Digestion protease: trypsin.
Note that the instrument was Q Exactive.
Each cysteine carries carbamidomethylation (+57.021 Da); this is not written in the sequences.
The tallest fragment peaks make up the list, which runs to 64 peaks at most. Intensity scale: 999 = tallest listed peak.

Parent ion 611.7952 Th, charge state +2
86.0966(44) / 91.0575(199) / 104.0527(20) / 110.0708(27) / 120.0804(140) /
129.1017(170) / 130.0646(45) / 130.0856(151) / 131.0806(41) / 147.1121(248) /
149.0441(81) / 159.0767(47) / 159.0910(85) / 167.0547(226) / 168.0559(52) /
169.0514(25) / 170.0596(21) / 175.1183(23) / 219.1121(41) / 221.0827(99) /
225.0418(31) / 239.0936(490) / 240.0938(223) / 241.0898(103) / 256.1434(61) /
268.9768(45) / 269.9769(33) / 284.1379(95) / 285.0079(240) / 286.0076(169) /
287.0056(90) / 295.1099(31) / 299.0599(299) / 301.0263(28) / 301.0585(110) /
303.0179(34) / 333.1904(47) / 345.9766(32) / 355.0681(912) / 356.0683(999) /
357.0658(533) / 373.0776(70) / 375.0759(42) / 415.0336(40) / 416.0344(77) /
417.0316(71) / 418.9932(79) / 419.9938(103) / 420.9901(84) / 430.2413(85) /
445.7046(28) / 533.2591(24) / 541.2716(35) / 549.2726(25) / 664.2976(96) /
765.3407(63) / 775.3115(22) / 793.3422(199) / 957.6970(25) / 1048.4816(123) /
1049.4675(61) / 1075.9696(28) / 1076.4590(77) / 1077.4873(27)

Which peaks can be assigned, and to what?
120.0804	Imm-F
129.1017	y1-H2O
130.0856	y1-NH3
131.0806	a2
147.1121	y1
159.0767	b2
159.0910	Imm-W
333.1904	y2
430.2413	y3
445.7046	b8++
541.2716	y4-H2O
549.2726	b5
664.2976	b6
793.3422	b7
1048.4816	a9
1076.4590	b9

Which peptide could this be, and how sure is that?
TGFSRDEPWK
P(correct): 99%
Alternatives: none

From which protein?
Putative Nitrite oxidoreductase, beta subunit (NITMOv2_4027, A0A0K2GHK9), residues 157 to 166 (not unique: other genes encoding it, 4).